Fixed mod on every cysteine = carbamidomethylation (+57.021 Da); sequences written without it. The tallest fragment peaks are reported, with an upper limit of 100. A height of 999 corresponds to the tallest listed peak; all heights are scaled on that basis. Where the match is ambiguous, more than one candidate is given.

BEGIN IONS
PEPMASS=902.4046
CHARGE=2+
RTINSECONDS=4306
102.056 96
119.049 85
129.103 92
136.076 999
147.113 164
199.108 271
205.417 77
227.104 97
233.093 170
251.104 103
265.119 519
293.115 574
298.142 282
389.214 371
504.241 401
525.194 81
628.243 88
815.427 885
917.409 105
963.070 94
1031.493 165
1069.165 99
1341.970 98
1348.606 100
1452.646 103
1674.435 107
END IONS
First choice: EYYSTESEPLTN[Deamidated]GGQK [0.90]
Formula: C77H114N18O32 | Backbone bonds with an ion: 7 of 15 | Protein match: Bridge-like lipid transfer protein family member 3B (BLTP3B, A0JNW5) | Protein positions: 771-786 | Taxon: Homo sapiens | Order not fixed by the main ion series: E1-Y2, S4-E6, S7-E8, P9-T11, G13-Q15
Fragment matches:
- 102.056: a1+
- 129.103: y1-H2O+
- 136.076: imm(Y)
- 147.113: y1+
- 199.108: int EP-CO
- 227.104: int EP
- 233.093: int YS-H2O
- 251.104: int YS
- 265.119: a2+
- 293.115: b2+
- 389.214: y4+
- 504.241: y5+
- 525.194: b4-H2O+
- 815.427: y8+
- 1031.493: y10+
- 1348.606: y13+

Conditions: Taxonomy: Homo sapiens. Recorded for this sample: method: Q Exactive, LC-MS/MS. Digestion protease: trypsin. Which fragmentation method? HCD.